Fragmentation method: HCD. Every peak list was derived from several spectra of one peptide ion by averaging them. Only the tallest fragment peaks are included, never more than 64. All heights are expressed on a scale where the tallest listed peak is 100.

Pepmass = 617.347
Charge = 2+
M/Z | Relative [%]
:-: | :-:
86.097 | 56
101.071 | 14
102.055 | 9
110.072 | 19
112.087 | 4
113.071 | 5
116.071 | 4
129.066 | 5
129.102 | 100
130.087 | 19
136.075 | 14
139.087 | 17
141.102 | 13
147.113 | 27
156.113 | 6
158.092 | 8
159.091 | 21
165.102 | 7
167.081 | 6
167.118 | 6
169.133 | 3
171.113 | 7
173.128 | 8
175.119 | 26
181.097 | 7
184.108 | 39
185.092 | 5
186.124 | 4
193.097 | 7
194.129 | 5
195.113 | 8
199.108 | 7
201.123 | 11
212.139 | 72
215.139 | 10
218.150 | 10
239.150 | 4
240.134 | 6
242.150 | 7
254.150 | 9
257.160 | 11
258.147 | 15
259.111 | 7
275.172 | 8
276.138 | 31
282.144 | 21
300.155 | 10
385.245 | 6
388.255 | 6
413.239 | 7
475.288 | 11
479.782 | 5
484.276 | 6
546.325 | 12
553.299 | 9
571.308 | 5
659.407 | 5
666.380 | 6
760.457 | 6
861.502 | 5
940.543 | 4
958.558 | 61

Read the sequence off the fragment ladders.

Precursor (2+) at m/z 617.347: neutral mass 1232.679 Da.

With water plus a proton (19.018) as the starting point, the y ladder from the C-terminus reads:
y1 147.113: +128.095 = K
y2 275.172: +128.059 = Q
y3 388.255: +113.083 = L/I
y4 475.288: +87.033 = S
y5 546.325: +71.037 = A
y6 659.407: +113.082 = L/I
y7 760.457: +101.050 = T
y8 861.502: +101.045 = T
y9 958.558: +97.056 = P
Mass difference, last y ion to MH+: 275.13 = a gap consistent with F + Q, or K + M(+15.99)

These singly charged ions give only part of the sequence: [gap 275.13]PTTLASLQK. L = Leu or Ile.

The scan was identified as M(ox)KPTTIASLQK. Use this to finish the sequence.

M(ox)K accounts for the 275.13 gap (calc. 275.130).
Whole peptide: calculated 1232.680 Da, measured 1232.679.

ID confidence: very high
Peak annotations:
86.097 imm(L/I)
101.071 imm(Q)
129.102 y1-18
130.087 y1-17
147.113 y1
212.139 b2-64
257.160 y2-18
258.147 y2-17
259.111 b2-17
275.172 y2
276.138 b2
282.144 int. PTT-18
300.155 int. PTT
385.245 int. IASL
388.255 y3
413.239 int. PTTI
475.288 y4
479.782 y9^2
484.276 int. PTTIA
546.325 y5
571.308 int. PTTIAS
659.407 y6
760.457 y7
861.502 y8
940.543 y9-18
958.558 y9